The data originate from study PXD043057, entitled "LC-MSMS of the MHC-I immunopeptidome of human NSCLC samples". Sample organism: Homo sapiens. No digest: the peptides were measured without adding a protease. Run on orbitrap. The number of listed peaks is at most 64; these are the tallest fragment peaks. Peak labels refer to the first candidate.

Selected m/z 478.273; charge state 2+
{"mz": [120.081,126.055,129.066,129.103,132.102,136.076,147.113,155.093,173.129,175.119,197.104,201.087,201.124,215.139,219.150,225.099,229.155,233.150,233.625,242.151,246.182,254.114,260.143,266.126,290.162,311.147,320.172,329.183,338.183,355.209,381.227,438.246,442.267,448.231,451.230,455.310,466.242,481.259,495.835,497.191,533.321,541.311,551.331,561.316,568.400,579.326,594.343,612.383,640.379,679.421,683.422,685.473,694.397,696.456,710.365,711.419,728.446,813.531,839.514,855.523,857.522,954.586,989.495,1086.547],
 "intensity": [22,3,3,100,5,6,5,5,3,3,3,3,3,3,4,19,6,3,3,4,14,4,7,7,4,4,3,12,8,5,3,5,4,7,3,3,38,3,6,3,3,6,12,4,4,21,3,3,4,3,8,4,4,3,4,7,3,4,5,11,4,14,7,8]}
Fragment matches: 246.182 = y2 +KV; 225.099 = b2 +HS; 338.183 = b3 +I; 466.242 = b4 +Q; 233.625 = b4^2; 579.326 = b5 +I; 710.365 = b6 +M; 229.155 = y2-17; 320.172 = b3-18; 448.231 = b4-18; 561.316 = b5-18; 197.104 = a2; 438.246 = a4; 551.331 = a5; 329.183 = internal SIQ; 442.267 = internal SIQI
Proposed peptides: {"HSIQIMKV": "98%"}
Share of listed intensity explained: 33% | Residues the ladder does not order: H1-S2, K7-V8